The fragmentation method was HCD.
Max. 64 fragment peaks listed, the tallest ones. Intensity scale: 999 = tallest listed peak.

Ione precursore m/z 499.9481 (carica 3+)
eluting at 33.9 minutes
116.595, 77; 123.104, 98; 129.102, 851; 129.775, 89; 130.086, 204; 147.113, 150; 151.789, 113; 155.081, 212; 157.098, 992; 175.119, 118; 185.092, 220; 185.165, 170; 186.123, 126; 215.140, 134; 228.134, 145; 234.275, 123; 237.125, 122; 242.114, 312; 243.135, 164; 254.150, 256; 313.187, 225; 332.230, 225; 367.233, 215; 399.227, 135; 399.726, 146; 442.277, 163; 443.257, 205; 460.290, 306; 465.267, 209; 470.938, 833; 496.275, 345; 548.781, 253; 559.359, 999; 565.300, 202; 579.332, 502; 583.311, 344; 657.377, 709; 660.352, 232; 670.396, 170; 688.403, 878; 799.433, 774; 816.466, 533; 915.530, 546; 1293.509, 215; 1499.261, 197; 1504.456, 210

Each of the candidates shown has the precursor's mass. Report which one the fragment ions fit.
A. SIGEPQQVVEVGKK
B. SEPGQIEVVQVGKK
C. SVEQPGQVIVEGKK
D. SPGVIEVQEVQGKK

SPGVIEVQEVQGKK (D).

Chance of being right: 99%
Identified fragments: {"y1-H2O": 129.102, "y1-NH3": 130.086, "y1": 147.113, "int PG": 155.081, "a2": 157.098, "b2": 185.092, "int GK": 186.123, "int IE-CO": 215.140, "int VQ": 228.134, "b3": 242.114, "int IE": 243.135, "int PGV": 254.150, "y3": 332.230, "int PGVI": 367.233, "int GVIE": 399.227, "y7-H2O²⁺": 399.726, "y4-H2O": 442.277, "y4-NH3": 443.257, "y4": 460.290, "y13³⁺": 470.938, "int PGVIE": 496.275, "y5": 559.359, "b6-H2O": 565.300, "y10²⁺": 579.332, "b6": 583.311, "y12²⁺": 657.377, "y6-H2O": 670.396, "y6": 688.403, "y7-NH3": 799.433, "y7": 816.466, "y8": 915.530}